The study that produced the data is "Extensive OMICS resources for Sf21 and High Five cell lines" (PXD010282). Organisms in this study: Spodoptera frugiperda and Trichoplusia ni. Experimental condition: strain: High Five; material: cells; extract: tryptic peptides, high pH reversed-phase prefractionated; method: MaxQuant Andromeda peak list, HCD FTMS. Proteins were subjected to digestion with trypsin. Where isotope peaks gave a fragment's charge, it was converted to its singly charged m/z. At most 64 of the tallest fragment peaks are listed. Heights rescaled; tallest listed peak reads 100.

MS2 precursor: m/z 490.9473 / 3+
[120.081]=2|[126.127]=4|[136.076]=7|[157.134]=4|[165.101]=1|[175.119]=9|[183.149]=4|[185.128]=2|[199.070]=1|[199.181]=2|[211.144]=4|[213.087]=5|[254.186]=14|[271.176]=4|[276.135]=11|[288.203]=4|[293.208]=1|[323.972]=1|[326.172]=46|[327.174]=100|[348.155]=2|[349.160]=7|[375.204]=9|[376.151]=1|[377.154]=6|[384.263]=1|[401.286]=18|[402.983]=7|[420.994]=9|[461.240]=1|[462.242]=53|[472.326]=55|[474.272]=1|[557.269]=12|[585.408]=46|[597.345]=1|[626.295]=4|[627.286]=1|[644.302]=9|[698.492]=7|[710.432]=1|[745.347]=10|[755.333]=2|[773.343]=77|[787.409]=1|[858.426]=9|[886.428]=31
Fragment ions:
175.119  y1+ +R
288.203  y2+ +L
401.286  y3+ +I
472.326  y4+ +A
585.408  y5+ +L
293.208  y5++
698.492  y6+ +I
557.269  b5+
644.302  b6+ +S
773.343  b7+ +E
886.428  b8+ +I
271.176  y2-NH3+
384.263  y3-NH3+
626.295  b6-H2O+
755.333  b7-H2O+
745.347  a7+
157.134  int LA-CO
185.128  int LA
Call: DRAVDSEILAILR (confident, 99%)
PTMs: none
Monoisotopic mass: 1469.8202 Da
Error: -0.1 ppm
From protein: NADH dehydrogenase [ubiquinone] 1 beta subcomplex subunit 10 (LOC113491990, A0A7E5V9S9)
Organism: Trichoplusia ni
Precursor neutral mass: 1469.820 Da
Residues the ladder does not order: D1-D5